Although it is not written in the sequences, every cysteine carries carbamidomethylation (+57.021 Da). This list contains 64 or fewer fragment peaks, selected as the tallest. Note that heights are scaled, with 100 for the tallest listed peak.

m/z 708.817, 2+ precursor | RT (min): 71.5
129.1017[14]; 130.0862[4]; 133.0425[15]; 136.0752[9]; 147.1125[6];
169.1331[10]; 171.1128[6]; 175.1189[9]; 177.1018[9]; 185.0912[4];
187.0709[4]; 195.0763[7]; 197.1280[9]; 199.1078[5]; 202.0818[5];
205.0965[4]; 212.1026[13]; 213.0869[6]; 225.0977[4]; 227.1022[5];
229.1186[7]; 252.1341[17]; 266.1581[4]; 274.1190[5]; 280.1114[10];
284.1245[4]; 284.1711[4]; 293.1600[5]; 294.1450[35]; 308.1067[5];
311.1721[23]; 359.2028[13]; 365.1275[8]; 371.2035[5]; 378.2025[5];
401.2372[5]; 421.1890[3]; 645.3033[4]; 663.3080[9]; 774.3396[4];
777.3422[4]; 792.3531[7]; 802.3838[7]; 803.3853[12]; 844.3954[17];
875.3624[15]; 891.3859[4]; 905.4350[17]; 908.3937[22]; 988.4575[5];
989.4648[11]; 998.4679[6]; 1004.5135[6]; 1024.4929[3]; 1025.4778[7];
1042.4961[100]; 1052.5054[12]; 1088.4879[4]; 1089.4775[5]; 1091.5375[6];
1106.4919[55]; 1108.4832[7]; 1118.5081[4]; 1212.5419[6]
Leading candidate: GFCFLEYESHK [very high]
Modifications: only the fixed ones | Share of listed intensity explained: 21%
Assignments: 129.1017 y1-H2O, 130.0862 y1-NH3, 133.0425 C(cam) immonium, 136.0752 Y immonium, 147.1125 y1, 177.1018 a2, 205.0965 b2, 284.1711 y2, 365.1275 b3, 371.2035 y3, 645.3033 y5-H2O, 663.3080 y5, 774.3396 y6-H2O, 792.3531 y6, 905.4350 y7, 1052.5054 y8, 1212.5419 y9

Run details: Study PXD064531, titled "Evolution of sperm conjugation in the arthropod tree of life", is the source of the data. Sample conditions: organism: Cuerna striata; material: spermatostyles (pooled from several males); extract: SDS-PAGE gel slice, in-gel tryptic digest; fraction: gel slice 2. The digestion used trypsin. The measurements were made on Orbitrap Fusion Lumos.